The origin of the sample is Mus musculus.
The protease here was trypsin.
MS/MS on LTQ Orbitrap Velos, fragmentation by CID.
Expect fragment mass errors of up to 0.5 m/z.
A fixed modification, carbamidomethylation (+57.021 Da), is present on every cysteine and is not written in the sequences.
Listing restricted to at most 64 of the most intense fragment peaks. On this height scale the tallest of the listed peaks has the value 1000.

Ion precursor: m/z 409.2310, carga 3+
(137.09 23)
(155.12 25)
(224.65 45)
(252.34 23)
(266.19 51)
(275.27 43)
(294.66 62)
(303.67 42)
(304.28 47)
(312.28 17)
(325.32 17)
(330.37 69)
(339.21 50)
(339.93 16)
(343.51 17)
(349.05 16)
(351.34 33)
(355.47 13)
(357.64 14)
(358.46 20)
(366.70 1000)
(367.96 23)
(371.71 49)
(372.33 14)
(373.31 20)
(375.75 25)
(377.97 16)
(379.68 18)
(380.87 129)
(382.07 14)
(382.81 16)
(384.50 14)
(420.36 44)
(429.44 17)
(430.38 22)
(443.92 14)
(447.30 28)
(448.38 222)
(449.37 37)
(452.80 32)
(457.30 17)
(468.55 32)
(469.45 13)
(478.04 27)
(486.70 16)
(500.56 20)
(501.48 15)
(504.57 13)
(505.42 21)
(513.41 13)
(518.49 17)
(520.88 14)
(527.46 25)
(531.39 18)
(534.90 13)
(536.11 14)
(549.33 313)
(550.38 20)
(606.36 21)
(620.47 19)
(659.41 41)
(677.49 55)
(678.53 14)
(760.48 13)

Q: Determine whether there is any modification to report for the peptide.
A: Yes. To be listed: a heavy SILAC label on R1 and a heavy SILAC label on K12.

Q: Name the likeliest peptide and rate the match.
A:
- R[Label:13C(6)15N(4)]HSGTGATPPVK[Label:13C(6)15N(2)]: 99%

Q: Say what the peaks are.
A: [(155.12, "y1"), (303.67, "b6²⁺"), (304.28, "b2"), (351.34, "y3"), (380.87, "b8-H2O²⁺ or y8-H2O²⁺"), (420.36, "a4"), (448.38, "y4"), (449.37, "y4 M+1"), (549.33, "b5 or y5"), (606.36, "b6")]

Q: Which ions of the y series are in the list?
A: y1, y3 and y4.